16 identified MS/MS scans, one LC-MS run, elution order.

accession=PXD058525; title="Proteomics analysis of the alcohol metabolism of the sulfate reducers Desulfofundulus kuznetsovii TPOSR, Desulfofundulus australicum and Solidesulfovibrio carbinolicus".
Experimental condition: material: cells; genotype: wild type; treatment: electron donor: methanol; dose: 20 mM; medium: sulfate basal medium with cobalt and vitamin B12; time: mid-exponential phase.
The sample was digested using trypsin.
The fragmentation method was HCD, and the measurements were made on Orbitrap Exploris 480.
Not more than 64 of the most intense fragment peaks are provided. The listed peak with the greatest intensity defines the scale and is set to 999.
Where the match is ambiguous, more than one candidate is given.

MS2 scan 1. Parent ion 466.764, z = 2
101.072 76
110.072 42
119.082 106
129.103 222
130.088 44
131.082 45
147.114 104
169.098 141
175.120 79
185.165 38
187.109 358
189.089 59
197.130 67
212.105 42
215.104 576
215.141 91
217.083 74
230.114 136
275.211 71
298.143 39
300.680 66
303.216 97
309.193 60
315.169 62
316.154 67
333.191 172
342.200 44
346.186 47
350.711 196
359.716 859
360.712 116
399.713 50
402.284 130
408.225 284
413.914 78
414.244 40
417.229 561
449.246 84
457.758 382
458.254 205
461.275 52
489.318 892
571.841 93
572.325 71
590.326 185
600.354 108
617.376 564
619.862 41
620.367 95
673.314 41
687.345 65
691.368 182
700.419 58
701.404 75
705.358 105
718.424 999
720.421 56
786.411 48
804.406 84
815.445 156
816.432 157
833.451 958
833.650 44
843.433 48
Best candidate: VDTQSVRK (confidence 99%)
Annotated peaks: immonium Q at 101.072, y1-H2O at 129.103, y1-NH3 at 130.088, y1 at 147.114, a2 at 187.109, int. DT-CO at 189.089, int. TQ-H2O at 212.105, b2 at 215.104, int. DT at 217.083, int. TQ at 230.114, b3-H2O at 298.143, y5-NH3++ at 300.680, y2 at 303.216, y5++ at 309.193, int. QSV at 315.169, b3 at 316.154, y6-H2O++ at 350.711, y6++ at 359.716, y3 at 402.284, y7-H2O++ at 408.225, y7++ at 417.229, precursor-H2O++ at 457.758, precursor-NH3++ at 458.254, y4 at 489.318, y5-NH3 at 600.354, y5 at 617.376, y6-H2O at 700.419, y6-NH3 at 701.404, y6 at 718.424, b7 at 786.411, y7-H2O at 815.445, y7-NH3 at 816.432, y7 at 833.451

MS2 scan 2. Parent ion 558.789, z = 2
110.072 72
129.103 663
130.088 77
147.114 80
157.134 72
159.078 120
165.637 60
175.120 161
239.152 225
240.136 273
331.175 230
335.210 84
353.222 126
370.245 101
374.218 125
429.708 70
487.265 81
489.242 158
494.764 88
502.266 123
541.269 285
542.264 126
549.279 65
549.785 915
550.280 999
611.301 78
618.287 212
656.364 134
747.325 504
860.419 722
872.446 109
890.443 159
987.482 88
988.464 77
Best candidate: QKLEEDAQR (confidence 99%)
Annotated peaks: y1 at 175.120, b2-H2O at 239.152, b2-NH3 at 240.136, b3-NH3 at 353.222, b3 at 370.245, y3 at 374.218, y4 at 489.242, y8++ at 494.764, precursor-H2O++ at 549.785, precursor-NH3++ at 550.280, b5-NH3 at 611.301, y5 at 618.287, y6 at 747.325, y7 at 860.419

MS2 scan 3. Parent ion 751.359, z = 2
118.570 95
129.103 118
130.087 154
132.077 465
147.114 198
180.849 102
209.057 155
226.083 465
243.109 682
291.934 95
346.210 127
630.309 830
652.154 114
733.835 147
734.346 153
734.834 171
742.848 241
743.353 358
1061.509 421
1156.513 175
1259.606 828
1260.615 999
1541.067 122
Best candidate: NQPTPMRDSEAQK (confidence 90%)
Annotated peaks: y1-H2O at 129.103, y1-NH3 at 130.087, y1 at 147.114, b2-NH3 at 226.083, b2 at 243.109, y3 at 346.210, y11++ at 630.309, precursor-NH3++ at 742.848, precursor-NH3++ iso1 at 743.353, y9 at 1061.509, b10 at 1156.513, y11 at 1259.606, y11 iso1 at 1260.615

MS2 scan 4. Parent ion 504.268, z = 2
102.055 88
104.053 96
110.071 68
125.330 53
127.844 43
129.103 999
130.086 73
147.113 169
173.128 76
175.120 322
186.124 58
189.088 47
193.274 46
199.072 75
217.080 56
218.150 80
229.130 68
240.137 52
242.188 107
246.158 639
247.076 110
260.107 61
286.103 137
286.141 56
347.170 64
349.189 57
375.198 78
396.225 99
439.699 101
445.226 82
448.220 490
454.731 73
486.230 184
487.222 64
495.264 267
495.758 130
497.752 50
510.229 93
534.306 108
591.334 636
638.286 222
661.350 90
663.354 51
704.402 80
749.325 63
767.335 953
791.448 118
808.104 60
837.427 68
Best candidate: ESSIGGKMAK (confidence 99%)
Annotated peaks: a1 at 102.055, immonium M at 104.053, y1-H2O at 129.103, y1-NH3 at 130.086, y1 at 147.113, a2 at 189.088, b2-H2O at 199.072, b2 at 217.080, y2 at 218.150, b3-H2O at 286.103, y3 at 349.189, y8++ at 396.225, precursor-H2O++ at 495.264, precursor-NH3++ at 495.758, y5 at 534.306, y6 at 591.334, y7 at 704.402, y8 at 791.448

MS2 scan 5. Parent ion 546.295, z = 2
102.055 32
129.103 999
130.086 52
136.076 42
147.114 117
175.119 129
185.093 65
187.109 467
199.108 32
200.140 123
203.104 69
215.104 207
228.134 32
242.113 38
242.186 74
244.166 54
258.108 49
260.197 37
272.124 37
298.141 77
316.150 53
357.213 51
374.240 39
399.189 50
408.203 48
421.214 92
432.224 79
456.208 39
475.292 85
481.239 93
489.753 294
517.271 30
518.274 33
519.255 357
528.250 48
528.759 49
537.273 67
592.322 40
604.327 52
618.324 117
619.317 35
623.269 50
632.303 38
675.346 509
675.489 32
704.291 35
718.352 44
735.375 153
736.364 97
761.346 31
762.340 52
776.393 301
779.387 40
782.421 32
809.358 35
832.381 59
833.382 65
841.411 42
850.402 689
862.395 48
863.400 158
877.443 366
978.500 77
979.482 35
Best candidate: LKDMETNLK (confidence 99%)
Annotated peaks: immonium E at 102.055, y1-H2O at 129.103, y1-NH3 at 130.086, y1 at 147.114, b2 at 242.186, y2 at 260.197, b3 at 357.213, y3 at 374.240, y4 at 475.292, y8-NH3++ at 481.239, y8++ at 489.753, y5 at 604.327, b6 at 718.352, y6 at 735.375, b7 at 832.381, y7-NH3 at 833.382, y7 at 850.402, y8 at 978.500
Probably co-isolated: DVTTGVSAADR (2+), giving y1 at 175.119, b2 at 215.104, b3 at 316.150, y4 at 432.224, y5 at 519.255, y6 at 618.324, y7 at 675.346, y8 at 776.393, y9 at 877.443

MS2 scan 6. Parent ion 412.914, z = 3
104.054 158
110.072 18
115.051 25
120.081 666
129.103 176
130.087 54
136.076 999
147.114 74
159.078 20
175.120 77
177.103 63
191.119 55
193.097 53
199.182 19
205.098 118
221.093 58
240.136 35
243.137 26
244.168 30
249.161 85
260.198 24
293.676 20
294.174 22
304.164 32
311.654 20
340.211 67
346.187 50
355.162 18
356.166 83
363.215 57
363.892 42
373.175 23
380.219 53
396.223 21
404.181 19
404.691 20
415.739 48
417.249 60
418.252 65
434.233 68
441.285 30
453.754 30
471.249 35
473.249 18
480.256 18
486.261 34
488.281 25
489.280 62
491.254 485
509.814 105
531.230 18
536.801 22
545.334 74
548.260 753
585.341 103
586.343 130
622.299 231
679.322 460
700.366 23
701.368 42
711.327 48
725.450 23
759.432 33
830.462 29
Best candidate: FAHRPPTVALK (confidence 99%)
Annotated peaks: immonium H at 110.072, immonium F at 120.081, y1-H2O at 129.103, y1-NH3 at 130.087, y1 at 147.114, a2 at 191.119, y2 at 260.198, y9+++ at 340.211, y10+++ at 363.892, y8++ at 441.285, b8++ at 453.754, y9++ at 509.814, y10++ at 545.334
Probably co-isolated: YIEKDPALER (3+), giving y1 at 175.120, y2 at 304.164, y3 at 417.249, y4 at 488.281, y5 at 585.341, y6 at 700.366

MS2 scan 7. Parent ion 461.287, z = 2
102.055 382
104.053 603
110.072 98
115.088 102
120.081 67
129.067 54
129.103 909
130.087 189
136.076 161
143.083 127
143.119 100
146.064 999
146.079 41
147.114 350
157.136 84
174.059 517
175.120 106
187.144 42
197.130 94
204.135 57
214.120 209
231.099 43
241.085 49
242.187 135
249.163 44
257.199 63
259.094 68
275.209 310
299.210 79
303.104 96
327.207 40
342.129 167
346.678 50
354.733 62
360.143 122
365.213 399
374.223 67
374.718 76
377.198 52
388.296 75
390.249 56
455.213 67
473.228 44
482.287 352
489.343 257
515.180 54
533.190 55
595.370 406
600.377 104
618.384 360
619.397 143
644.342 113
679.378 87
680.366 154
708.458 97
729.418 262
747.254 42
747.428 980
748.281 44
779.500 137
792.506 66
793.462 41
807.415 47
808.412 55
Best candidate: AAAIIGHLR (confidence 98%)
Annotated peaks: immonium H at 110.072, a2 at 115.088, b2 at 143.083, y1 at 175.120, b3 at 214.120, a4 at 299.210, b4 at 327.207, y6++ at 354.733, y7++ at 390.249, y4 at 482.287, y5 at 595.370, y6 at 708.458, y7 at 779.500

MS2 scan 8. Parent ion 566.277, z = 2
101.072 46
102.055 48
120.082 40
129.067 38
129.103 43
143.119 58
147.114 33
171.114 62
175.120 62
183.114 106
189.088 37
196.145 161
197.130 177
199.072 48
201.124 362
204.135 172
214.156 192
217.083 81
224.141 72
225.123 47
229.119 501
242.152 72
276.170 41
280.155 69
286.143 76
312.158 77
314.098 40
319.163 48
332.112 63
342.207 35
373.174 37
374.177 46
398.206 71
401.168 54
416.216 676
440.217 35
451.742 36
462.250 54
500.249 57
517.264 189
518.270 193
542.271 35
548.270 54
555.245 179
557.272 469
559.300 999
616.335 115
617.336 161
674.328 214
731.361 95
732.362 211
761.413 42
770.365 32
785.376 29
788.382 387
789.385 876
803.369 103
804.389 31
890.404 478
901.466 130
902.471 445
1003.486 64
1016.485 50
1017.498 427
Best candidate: QLSEDPWTR (confidence 99%)
Annotated peaks: a1 at 101.072, immonium E at 102.055, y1 at 175.120, a2 at 214.156, b2-H2O at 224.141, b2-NH3 at 225.123, b2 at 242.152, y2 at 276.170, y4++ at 280.155, b3-NH3 at 312.158, int. SED-H2O at 314.098, int. SED at 332.112, b4-H2O at 440.217, y3 at 462.250, y4-NH3 at 542.271, b5-H2O at 555.245, precursor-H2O++ at 557.272, y4 at 559.300, y5 at 674.328, y6-H2O at 785.376, y6 at 803.369, y7 at 890.404, y8 at 1003.486
Probably co-isolated: IDIGDVTPDGK (2+), giving y1 at 147.114, y2 at 204.135, b2 at 229.119, y3 at 319.163, b3 at 342.207, y4 at 416.216, y5 at 517.264, y6 at 616.335, y7 at 731.361, y8 at 788.382, y9 at 901.466

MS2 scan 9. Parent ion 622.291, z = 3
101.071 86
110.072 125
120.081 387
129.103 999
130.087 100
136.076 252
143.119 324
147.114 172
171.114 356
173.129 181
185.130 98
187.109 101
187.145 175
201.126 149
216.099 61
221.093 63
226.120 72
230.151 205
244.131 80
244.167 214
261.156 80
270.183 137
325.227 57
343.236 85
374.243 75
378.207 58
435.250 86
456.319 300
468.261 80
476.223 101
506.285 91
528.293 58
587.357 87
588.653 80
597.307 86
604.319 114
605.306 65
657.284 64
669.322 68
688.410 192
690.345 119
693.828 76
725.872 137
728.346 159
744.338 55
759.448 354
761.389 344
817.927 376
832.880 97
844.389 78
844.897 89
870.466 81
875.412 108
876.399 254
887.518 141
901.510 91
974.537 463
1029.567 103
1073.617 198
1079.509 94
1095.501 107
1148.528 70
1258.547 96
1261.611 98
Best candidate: ISYDKYGFFM[Oxidation]ESHPK (confidence 99%)
Annotated peaks: immonium H at 110.072, immonium F at 120.081, y1-H2O at 129.103, y1-NH3 at 130.087, immonium Y at 136.076, y1 at 147.114, a2 at 173.129, b2 at 201.126, y4-NH3++ at 226.120, y2 at 244.167, y4 at 468.261, y5 at 597.307, y11++ at 693.828, y6 at 744.338, y13++ at 832.880, y14++ at 876.399, y9 at 1095.501, y10 at 1258.547
Probably co-isolated: AVVSQATMPVLK (2+), giving b2 at 171.114, b3 at 270.183, y4 at 456.319, y6 at 688.410, y7 at 759.448, y9 at 974.537, y10 at 1073.617

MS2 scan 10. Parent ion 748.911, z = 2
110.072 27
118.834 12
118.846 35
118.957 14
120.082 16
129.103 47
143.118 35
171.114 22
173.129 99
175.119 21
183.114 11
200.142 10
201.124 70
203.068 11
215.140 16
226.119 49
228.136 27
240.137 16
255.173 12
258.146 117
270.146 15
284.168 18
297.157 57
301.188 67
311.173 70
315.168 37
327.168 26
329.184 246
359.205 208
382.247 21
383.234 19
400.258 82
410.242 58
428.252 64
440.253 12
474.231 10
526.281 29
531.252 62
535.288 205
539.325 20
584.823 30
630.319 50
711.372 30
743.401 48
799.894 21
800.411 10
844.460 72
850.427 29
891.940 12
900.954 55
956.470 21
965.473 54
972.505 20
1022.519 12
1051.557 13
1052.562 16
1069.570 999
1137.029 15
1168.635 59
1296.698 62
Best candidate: SIGAVPQTLVGDPSR (confidence 99%)
Annotated peaks: int. IG-CO at 143.118, int. IG at 171.114, a2 at 173.129, y1 at 175.119, b2-H2O at 183.114, b2 at 201.124, int. TL at 215.140, int. PQ at 226.119, int. GAV at 228.136, b3-H2O at 240.137, b3 at 258.146, a4 at 301.188, b4-H2O at 311.173, int. PQT at 327.168, b4 at 329.184, y3 at 359.205, a5 at 400.258, b5-H2O at 410.242, b5 at 428.252, int. PQTL at 440.253, y4 at 474.231, y10-H2O++ at 526.281, y5 at 531.252, y10++ at 535.288, int. PQTLV at 539.325, y11++ at 584.823, y6 at 630.319, y7 at 743.401, y8 at 844.460, y9 at 972.505, y10-H2O at 1051.557, y10-H2O iso1 at 1052.562, y10 at 1069.570, y11 at 1168.635, y13 at 1296.698

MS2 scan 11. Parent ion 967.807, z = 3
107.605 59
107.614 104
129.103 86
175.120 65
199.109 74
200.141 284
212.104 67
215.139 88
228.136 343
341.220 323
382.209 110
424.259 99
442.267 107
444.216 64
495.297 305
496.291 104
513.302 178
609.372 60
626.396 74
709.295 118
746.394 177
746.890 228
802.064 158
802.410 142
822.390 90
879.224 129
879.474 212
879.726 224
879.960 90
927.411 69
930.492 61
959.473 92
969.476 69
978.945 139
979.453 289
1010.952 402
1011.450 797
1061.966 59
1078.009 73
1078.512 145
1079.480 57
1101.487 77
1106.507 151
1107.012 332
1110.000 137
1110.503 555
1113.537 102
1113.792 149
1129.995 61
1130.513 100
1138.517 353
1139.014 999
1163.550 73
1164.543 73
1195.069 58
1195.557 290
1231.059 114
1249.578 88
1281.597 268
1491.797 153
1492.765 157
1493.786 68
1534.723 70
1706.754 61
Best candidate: NLITAIGPTPAM[Oxidation]GDEESEEKEAENLAR (confidence 90%)
Annotated peaks: y1 at 175.120, a2 at 200.141, b2 at 228.136, b3 at 341.220, b4-H2O at 424.259, b4 at 442.267, b5-H2O at 495.297, b5 at 513.302, b6-NH3 at 609.372, b6 at 626.396, y7 at 802.410, y8 at 930.492, y18-CH4SO++ at 978.945, y18-CH4SO++ iso1 at 979.453, y18++ at 1010.952, y18++ iso1 at 1011.450, y20-NH3++ at 1101.487, b21-NH3++ at 1106.507, b21-NH3++ iso1 at 1107.012, y20++ at 1110.000, y21-NH3++ at 1129.995, y21++ at 1138.517, y22++ at 1195.069

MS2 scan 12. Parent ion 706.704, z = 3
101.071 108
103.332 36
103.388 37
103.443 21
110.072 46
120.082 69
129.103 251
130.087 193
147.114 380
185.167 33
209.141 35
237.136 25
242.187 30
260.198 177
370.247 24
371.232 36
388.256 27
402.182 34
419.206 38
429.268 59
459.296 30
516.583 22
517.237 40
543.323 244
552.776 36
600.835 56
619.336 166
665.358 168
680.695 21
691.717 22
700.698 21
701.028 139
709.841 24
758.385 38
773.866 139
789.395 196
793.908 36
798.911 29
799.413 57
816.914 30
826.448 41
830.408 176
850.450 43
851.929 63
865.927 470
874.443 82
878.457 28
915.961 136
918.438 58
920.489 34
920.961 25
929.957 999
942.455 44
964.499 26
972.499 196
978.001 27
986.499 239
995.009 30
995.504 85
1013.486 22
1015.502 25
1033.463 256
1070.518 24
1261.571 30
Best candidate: FDRLAADEDVERELAQIK (confidence 99%)
Annotated peaks: immonium Q at 101.071, immonium F at 120.082, y1-H2O at 129.103, y1-NH3 at 130.087, y1 at 147.114, y2-H2O at 242.187, y2 at 260.198, y3-H2O at 370.247, y3-NH3 at 371.232, y3 at 388.256, b3-NH3 at 402.182, b3 at 419.206, y7++ at 429.268, y4 at 459.296, b9++ at 517.237, y9++ at 543.323, y10++ at 600.835, y16+++ at 619.336, y11++ at 665.358, precursor-H2O+++ at 700.698, precursor-NH3+++ at 701.028, y13++ at 758.385, b13++ at 773.866, b7 at 789.395, y14++ at 793.908, b14++ at 830.408, y15++ at 850.450, b15++ at 865.927, b8 at 918.438, b16++ at 929.957, b17++ at 986.499, b9 at 1033.463, b11 at 1261.571

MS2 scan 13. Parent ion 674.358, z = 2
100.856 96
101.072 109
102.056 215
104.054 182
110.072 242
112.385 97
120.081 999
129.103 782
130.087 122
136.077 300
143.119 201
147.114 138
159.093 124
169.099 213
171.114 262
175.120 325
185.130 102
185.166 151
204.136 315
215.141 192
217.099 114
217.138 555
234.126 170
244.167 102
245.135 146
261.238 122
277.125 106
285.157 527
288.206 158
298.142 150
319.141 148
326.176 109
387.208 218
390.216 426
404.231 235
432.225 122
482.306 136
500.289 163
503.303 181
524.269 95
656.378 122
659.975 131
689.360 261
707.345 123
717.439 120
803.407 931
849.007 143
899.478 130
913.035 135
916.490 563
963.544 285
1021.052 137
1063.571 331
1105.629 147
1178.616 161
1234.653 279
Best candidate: IGNFINGELWGK (confidence 99%)
Annotated peaks: immonium E at 102.056, immonium F at 120.081, y1-H2O at 129.103, y1-NH3 at 130.087, a2 at 143.119, y1 at 147.114, immonium W at 159.093, b2 at 171.114, y2 at 204.136, b3 at 285.157, int. GNF at 319.141, y3 at 390.216, a4 at 404.231, b4 at 432.225, y4 at 503.303, y6 at 689.360, y7 at 803.407, y8-NH3 at 899.478, y8 at 916.490, y9 at 1063.571, y11 at 1234.653

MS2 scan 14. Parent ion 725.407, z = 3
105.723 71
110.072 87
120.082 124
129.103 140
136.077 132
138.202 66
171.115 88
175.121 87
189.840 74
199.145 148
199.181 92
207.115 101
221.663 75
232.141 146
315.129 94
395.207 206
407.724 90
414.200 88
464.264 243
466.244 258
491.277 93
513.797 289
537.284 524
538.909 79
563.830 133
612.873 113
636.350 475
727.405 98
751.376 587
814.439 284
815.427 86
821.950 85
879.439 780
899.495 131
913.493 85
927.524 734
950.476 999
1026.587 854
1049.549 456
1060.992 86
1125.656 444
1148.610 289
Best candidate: LLDKGASELVVVAQDVAAYGR (confidence 99%)
Annotated peaks: immonium Y at 136.077, int. VA at 171.115, y1 at 175.121, int. VV at 199.145, a2 at 199.181, y2 at 232.141, y3 at 395.207, b8++ at 407.724, int. VAQD at 414.200, b9++ at 464.264, y4 at 466.244, b10++ at 513.797, y5 at 537.284, b12++ at 612.873, y6 at 636.350, y7 at 751.376, b8 at 814.439, y16-H2O++ at 815.427, y8 at 879.439, b9 at 927.524, y9 at 950.476, b10 at 1026.587, y10 at 1049.549, b11 at 1125.656, y11 at 1148.610

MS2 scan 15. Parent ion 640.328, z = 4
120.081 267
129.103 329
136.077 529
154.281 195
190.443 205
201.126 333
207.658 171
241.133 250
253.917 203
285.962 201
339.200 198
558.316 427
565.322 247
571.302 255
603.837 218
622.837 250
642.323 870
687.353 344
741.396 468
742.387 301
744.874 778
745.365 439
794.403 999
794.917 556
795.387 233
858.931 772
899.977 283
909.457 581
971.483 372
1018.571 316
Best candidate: ARDLDAVTEVDEDLERLTDNLR (confidence 90%)
Annotated peaks: int. VT at 201.126, y9++ at 565.322, y10++ at 622.837, b6 at 642.323, y11++ at 687.353, b7 at 741.396, y12++ at 744.874, y13++ at 794.403, b21+++ at 795.387, y14++ at 858.931, y15++ at 909.457, b9 at 971.483

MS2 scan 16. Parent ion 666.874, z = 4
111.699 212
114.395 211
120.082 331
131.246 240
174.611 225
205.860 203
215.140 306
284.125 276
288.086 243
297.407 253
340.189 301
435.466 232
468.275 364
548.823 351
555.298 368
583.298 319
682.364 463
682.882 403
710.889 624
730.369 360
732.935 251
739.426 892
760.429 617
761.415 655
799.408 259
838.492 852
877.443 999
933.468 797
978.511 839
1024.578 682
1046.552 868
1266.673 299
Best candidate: KTSVEGPYALVVGPELWVALSGHVR (confidence 90%)
Annotated peaks: int. EGP at 284.125, int. PEL at 340.189, y4 at 468.275, y5 at 555.298, y12++ at 682.364, y13++ at 710.889, y7 at 739.426, y14++ at 760.429, y8 at 838.492, b9 at 933.468, y9 at 1024.578, b10 at 1046.552, y11 at 1266.673